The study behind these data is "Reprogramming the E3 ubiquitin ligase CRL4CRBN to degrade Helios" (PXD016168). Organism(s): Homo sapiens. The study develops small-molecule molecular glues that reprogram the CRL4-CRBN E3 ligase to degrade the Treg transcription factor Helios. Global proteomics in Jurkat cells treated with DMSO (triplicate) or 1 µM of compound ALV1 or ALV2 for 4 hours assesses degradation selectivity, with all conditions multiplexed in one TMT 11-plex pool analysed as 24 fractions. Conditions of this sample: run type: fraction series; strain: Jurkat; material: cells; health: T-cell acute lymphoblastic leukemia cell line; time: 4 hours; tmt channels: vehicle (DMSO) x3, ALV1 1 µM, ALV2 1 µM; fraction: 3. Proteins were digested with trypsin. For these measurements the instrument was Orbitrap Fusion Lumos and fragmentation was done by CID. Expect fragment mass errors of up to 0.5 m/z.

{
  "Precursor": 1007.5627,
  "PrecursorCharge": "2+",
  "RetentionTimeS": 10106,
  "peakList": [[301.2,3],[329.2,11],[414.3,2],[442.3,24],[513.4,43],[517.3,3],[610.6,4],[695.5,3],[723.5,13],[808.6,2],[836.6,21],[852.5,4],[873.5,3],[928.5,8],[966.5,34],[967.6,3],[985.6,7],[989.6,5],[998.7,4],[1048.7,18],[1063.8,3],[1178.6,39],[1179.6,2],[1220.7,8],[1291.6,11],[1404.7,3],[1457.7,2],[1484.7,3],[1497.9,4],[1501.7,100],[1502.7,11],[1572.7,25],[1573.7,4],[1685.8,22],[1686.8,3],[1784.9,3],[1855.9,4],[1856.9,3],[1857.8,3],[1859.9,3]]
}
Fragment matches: 517.3 y5; 852.5 y8; 966.5 y9; 1178.6 y11; 1291.6 y12; 1404.7 y13; 1501.7 y14; 1572.7 y15; 1685.8 y16; 329.2 b1; 442.3 b2; 513.4 b3; 610.6 b4; 723.5 b5; 836.6 b6; 1048.7 b8; 1497.9 b12; 1484.7 y14-NH3; 414.3 a2; 695.5 a5; 808.6 a6; 998.7 p-H2O²⁺; 967.6 y9+i; 1179.6 y11+i; 1502.7 y14+i; 1573.7 y15+i; 1686.8 y16+i
Putative IDs: {"[TMT6plex]-VLAPILPDNFSTPTGSR": "99%"}
Modified residues: a TMT 6/10/11-plex tag on the N-terminus; Theoretical neutral mass: 2013.1098 Da; Precursor mass error: +0.5 ppm; Share of listed intensity explained: 88%; Backbone bonds with an ion: 9 of 16; Species: Homo sapiens; Neutral mass: 2013.111 Da; Residues whose order the peaks leave open: P7-D8, F10-T12, P13-R17